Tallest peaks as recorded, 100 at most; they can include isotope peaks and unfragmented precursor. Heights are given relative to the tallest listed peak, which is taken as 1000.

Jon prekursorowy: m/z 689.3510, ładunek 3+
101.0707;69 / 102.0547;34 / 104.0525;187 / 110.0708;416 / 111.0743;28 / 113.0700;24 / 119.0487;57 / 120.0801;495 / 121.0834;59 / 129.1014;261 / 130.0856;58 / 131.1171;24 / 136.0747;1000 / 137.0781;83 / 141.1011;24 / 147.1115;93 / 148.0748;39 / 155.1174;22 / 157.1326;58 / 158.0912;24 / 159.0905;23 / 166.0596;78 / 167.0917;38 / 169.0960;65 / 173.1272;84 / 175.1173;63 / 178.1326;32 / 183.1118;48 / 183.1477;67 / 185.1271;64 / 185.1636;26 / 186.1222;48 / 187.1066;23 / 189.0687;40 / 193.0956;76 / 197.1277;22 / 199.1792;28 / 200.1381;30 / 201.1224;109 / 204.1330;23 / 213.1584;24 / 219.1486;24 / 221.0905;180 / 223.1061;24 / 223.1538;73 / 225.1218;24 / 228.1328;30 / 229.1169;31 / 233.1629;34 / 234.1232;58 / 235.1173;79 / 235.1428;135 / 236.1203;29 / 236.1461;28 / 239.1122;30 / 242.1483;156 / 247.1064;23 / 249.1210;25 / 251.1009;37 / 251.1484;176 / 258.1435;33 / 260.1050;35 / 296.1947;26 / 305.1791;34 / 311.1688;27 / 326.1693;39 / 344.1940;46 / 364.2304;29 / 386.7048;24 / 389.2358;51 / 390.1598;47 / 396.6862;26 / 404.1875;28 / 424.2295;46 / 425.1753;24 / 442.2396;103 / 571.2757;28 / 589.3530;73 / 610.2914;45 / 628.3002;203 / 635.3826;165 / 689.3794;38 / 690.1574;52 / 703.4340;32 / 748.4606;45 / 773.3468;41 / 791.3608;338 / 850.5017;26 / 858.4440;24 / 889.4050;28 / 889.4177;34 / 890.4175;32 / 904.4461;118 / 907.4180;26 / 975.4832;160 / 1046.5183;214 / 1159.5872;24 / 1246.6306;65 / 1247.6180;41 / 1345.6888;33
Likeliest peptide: YGMGALQVSIAAIYGEHTGK
P(correct): 0.99
Could also be: none
Modified residues: none | Formula: C92H144N24O28S | Theoretical neutral mass: 2065.0303 Da | Explained intensity: 62% | Source protein: Phosphatidyl synthase (DASC09_042110, A0AAV5QQN8) | Location: 302-321 | Precursor neutral mass: 2065.031 Da
Explained peaks: 147.11 is y1, 204.13 is y2, 305.18 is y3, 442.24 is y4, 571.28 is y5, 628.30 is y6, 791.36 is y7, 904.45 is y8, 975.48 is y9, 1046.52 is y10, 1159.59 is y11, 1246.63 is y12, 1345.69 is y13, 221.09 is b2, 907.42 is b9, 129.10 is y1-H2O, 130.09 is y1-NH3, 186.12 is y2-H2O, 187.11 is y2-NH3, 424.23 is y4-H2O, 610.29 is y6-H2O, 773.35 is y7-H2O, 889.42 is b9-H2O, 193.10 is a2, 157.13 is AL-CO internal, 173.13 is SI-CO internal, 183.11 is SI-H2O internal, 185.13 is AL internal, 189.07 is GM internal, 200.14 is QV-CO internal, 201.12 is SI internal, 228.13 is QV internal, 239.11 is HT internal, 242.15 is LQ internal, 260.11 is MGA internal, 425.18 is GEHT internal, 101.07 is immonium Q, 102.05 is immonium E, 104.05 is immonium M, 110.07 is immonium H, 136.07 is immonium Y, 111.07 is immonium H M+1, 137.08 is immonium Y M+1, 890.42 is b9-H2O M+1

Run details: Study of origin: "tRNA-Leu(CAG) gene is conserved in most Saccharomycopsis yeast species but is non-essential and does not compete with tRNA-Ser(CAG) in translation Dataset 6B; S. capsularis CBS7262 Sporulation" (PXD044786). The sample was obtained from Saccharomycopsis capsularis. Sample conditions: strain: CBS7262; material: cells; treatment: sporulation conditions; medium: YM agar; time: 24 days at 25°C. Protease: trypsin. Mass spectrometer: Q Exactive. Fragment m/z values are singly charged equivalents where a charge could be assigned, and as recorded otherwise.